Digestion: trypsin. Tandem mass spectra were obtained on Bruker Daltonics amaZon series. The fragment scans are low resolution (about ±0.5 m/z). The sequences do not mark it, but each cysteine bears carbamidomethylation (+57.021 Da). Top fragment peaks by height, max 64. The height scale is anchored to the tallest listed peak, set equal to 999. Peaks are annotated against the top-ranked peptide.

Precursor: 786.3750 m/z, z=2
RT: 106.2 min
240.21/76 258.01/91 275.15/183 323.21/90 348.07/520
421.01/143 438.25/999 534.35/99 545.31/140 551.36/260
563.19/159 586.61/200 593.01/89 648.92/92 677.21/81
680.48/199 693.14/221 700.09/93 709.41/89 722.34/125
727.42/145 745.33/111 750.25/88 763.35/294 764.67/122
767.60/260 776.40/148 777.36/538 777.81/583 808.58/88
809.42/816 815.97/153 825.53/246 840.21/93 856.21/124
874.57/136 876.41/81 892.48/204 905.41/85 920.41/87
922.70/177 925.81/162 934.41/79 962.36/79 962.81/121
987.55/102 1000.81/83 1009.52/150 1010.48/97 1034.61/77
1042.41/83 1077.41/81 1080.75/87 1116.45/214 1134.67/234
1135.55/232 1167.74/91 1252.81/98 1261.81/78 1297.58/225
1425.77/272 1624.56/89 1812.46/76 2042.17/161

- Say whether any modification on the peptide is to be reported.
  No, none.

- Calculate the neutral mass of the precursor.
  M = (m/z − 1.00728) × 2 = 1570.735 Da.

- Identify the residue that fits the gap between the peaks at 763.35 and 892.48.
  The spacing comes out at 129.13. That corresponds to glutamate (E), residue mass 129.04.

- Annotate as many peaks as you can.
  y2 +QK = 275.15, y3 +Y = 438.25, y4 +L = 551.36, y5 +E = 680.48, y6 +E = 809.42, y8 +SL = 1009.52, y10 +SA = 1167.74, y11++ +E = 648.92, y12++ +F = 722.34, b6 = 563.19, b8 +SL = 763.35, b9 +E = 892.48, b11 +EL = 1134.67, b12 +Y = 1297.58, y4-NH3 = 534.35, y7-NH3 = 905.41, b6-H2O = 545.31, b8-H2O = 745.33, b11-H2O = 1116.45, b13 or y12-H2O = 1425.77, prec-H2O++ = 777.81, y8 13C = 1010.48

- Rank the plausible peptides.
  AGFESASLEELYQK
Estimated confidence: very high, 99%